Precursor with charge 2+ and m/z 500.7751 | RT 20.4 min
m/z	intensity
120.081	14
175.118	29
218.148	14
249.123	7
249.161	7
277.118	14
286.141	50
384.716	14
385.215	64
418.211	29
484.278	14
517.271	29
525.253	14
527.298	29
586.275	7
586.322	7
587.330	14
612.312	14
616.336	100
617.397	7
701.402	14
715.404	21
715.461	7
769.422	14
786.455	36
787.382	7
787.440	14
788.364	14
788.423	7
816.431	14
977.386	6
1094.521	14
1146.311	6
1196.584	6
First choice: VDAVVVGADR
Assignment confidence: confident, 99%
Mods: none
Formula: C42H73N13O15
Precursor mass error: +0.7 ppm
Matched intensity: 61%
Backbone bonds with an ion: 6 of 9
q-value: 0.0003
Protein: Methylthioribose-1-phosphate isomerase (LOC101515050, A0A1S2XEF2)
Order not shown by the fragments: V1-D2, G7-D9
Marked peaks: y1 175.118, b3 286.141, y8-H2O²⁺ 384.716, b4 385.215, y4 418.211, b5 484.278, y5 517.271, y6 616.336, y7 715.404, y8-NH3 769.422, y8 786.455

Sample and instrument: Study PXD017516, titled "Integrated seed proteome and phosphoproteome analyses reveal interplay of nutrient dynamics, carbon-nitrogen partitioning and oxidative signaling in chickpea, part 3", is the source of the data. The material is from Cicer arietinum. For digestion, trypsin was used. Acquired on TripleTOF 6600.